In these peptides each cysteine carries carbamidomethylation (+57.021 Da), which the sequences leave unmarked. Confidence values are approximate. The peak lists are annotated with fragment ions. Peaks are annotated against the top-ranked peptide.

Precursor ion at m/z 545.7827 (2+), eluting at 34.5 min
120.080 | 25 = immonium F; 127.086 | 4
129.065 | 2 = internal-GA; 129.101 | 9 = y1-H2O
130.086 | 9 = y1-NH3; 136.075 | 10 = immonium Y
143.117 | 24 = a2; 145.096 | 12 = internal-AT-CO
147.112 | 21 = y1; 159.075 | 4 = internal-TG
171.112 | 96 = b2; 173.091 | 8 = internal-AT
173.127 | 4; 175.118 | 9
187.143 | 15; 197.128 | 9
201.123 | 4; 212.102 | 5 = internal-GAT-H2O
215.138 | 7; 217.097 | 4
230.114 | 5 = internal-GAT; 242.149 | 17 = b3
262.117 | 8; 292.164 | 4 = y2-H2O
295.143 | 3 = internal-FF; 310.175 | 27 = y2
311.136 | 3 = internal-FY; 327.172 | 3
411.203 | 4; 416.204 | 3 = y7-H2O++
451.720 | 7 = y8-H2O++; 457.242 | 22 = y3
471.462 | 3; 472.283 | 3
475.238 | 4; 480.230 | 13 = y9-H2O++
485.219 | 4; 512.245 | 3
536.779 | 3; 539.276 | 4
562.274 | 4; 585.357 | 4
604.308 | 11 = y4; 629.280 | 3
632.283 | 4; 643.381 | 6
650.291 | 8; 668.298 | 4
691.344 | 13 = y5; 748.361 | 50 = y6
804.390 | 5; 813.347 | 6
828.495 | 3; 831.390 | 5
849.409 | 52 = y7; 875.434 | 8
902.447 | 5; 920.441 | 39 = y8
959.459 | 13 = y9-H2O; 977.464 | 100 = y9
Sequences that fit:
1. LGATGSFFYK, 0.99
PTMs: none
Calculated monoisotopic mass: 1089.5495 Da
Matched intensity: 79%
Bond coverage: 9 of 9
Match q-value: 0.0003
Precursor neutral mass: 1089.551 Da
Stretches of unproven order: none

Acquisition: The digestion used trypsin. Tandem mass spectra were obtained on Orbitrap Exploris 480 by means of HCD fragmentation.